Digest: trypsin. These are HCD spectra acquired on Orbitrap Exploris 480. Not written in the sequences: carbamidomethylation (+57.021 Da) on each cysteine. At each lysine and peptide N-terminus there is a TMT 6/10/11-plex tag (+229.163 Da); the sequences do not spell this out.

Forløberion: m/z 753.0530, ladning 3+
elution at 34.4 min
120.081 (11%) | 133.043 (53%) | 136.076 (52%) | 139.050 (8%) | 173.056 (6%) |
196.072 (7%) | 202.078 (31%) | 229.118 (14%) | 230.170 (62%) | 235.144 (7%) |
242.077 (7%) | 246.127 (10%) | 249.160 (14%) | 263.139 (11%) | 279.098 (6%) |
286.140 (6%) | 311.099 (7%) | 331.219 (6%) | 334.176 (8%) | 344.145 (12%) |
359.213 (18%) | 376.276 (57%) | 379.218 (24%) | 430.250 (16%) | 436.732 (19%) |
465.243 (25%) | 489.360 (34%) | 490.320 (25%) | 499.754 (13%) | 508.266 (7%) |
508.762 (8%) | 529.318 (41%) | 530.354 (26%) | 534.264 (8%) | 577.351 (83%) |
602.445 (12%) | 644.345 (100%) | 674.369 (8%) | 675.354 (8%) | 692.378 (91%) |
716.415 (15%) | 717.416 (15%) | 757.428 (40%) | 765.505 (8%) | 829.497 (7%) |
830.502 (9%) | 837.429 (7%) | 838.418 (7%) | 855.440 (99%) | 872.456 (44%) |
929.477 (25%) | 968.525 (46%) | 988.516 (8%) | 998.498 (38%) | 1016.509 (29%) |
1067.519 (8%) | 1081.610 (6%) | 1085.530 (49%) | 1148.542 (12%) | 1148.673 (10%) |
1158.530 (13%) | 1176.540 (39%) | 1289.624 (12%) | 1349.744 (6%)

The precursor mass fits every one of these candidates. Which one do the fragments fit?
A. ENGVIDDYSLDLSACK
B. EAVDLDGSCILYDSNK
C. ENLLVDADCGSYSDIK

Candidate B: EAVDLDGSCILYDSNK. Match counts for b and y ions: 2 for A, 17 for B and 3 for C.

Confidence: almost certain
Explained peaks: 376.276 y1, 490.320 y2, 577.351 y3, 692.378 y4, 855.440 y5, 968.525 y6, 1081.610 y7, 359.213 b1, 430.250 b2, 529.318 b3, 644.345 b4, 757.428 b5, 872.456 b6, 929.477 b7, 1016.509 b8, 1176.540 b9, 1289.624 b10, 674.369 y4-H2O, 675.354 y4-NH3, 837.429 y5-H2O, 838.418 y5-NH3, 998.498 b8-H2O, 1158.530 b9-H2O, 331.219 a1, 988.516 a8, 1148.542 a9, 173.056 int. DG, 229.118 int. DL, 279.098 int. YD, 286.140 int. AVD, 344.145 int. DLD, 133.043 imm(C(cam)), 136.076 imm(Y), 230.170 whole tag